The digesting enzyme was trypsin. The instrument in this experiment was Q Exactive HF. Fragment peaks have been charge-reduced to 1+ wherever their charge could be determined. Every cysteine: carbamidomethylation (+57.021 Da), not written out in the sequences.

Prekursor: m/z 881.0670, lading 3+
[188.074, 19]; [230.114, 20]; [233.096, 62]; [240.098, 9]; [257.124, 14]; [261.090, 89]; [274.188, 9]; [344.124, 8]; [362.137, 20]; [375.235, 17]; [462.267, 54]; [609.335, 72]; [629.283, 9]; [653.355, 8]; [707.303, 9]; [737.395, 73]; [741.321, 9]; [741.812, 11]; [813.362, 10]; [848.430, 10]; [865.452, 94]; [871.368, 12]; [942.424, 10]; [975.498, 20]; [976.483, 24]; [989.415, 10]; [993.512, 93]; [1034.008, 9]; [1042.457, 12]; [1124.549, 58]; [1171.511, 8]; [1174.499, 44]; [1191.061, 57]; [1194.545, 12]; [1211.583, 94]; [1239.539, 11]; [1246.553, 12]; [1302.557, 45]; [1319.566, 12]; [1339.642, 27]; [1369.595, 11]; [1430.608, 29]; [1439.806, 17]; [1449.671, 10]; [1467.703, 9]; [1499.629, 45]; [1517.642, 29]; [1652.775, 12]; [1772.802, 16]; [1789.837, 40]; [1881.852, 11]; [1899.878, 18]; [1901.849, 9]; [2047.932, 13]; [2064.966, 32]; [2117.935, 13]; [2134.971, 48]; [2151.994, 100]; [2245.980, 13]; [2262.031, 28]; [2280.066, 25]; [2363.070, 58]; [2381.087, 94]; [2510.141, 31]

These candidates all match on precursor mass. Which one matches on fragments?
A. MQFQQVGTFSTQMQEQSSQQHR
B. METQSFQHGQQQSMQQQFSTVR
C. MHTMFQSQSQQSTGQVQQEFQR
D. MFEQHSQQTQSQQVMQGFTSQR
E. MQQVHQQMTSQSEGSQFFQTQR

Option B.

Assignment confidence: near certain
Ions assigned:
internal TQ	230.114
a2	233.096
internal QQ	257.124
b2	261.090
y2	274.188
b3-H2O	344.124
b3	362.137
y3	375.235
y4	462.267
y5	609.335
b12-NH3++	707.303
y6	737.395
y7-NH3	848.430
y7	865.452
y8-H2O	975.498
y8-NH3	976.483
b8	989.415
y8	993.512
y9	1124.549
b10	1174.499
y20++	1191.061
y10-NH3	1194.545
y10	1211.583
b11	1302.557
y11	1339.642
b12	1430.608
y12	1467.703
b13-H2O	1499.629
b13	1517.642
y14	1652.775
y15-NH3	1772.802
y15	1789.837
y16-H2O	1899.878
y17-NH3	2047.932
y17	2064.966
y18-NH3	2134.971
y18	2151.994
y19-H2O	2262.031
y19	2280.066
y20	2381.087
y21	2510.141